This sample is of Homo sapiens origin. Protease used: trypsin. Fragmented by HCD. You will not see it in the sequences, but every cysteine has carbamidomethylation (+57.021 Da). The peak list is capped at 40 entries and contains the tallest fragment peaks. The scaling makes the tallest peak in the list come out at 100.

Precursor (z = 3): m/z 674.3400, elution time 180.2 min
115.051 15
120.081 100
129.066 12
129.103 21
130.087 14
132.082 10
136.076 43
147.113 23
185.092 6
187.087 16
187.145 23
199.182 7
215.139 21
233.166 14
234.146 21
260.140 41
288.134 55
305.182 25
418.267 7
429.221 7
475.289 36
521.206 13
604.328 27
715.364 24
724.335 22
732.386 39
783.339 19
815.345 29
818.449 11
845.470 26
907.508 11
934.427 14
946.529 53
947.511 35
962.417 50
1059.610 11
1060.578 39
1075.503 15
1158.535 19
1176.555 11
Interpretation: [Carbamyl]-ATGRPECFLTIQEGLASK, probability 90%
Elemental formula: C86H141N25O29S | Calculated mass: 2020.0048 Da | Error: -3.3 ppm | Intensity explained: 64% | Backbone bonds with an ion: 13 of 17 | Protein match: U3 small nucleolar ribonucleoprotein protein MPP10 (MPHOSPH10, O00566) | Observed mass: 2019.998 Da | Stretches of unproven order: T2-R4, P5-C7
Annotated peaks: 115.051 is b1 | 120.081 is Imm-F | 129.103 is y1-H2O | 130.087 is y1-NH3 | 147.113 is y1 | 187.145 is internal LT-CO | 215.139 is internal LT | 234.146 is y2 | 305.182 is y3 | 418.267 is y4 | 429.221 is b4 | 475.289 is y5 | 604.328 is y6 | 715.364 is y7-NH3 | 732.386 is y7 | 815.345 is b7 | 845.470 is y8 | 934.427 is a8 | 946.529 is y9 | 962.417 is b8 | 1059.610 is y10 | 1075.503 is b9 | 1158.535 is b10-H2O | 1176.555 is b10